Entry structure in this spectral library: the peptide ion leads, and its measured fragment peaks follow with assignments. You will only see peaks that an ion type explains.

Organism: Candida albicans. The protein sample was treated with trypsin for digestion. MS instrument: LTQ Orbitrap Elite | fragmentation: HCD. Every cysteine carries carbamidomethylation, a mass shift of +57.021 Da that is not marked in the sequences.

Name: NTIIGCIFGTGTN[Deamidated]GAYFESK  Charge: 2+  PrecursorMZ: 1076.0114
(102.056 12) <imm. E>;
(120.082 100) <imm. F>;
(129.103 52) <y1-H2O>;
(130.087 20) <y1-NH3>;
(136.076 44) <imm. Y>;
(147.114 32) <y1>;
(198.088 23) <b2-H2O>;
(216.099 39) <b2>;
(234.147 18) <y2>;
(244.094 18) <internal N[Deamidated]GA>;
(311.173 45) <b3-H2O>;
(312.158 12) <b3-NH3>;
(329.184 49) <b3>;
(331.143 13) <internal IGC>;
(363.189 32) <y3>;
(442.273 18) <b4>;
(510.257 19) <y4>;
(641.312 10) <b6-H2O>;
(801.377 25) <y7>;
(916.412 23) <y8>;
(1232.541 16) <y12>;
(1361.597 13) <y13-H2O>;
(1379.604 16) <y13>;
(1709.752 15) <y16>
Confidence: 0.98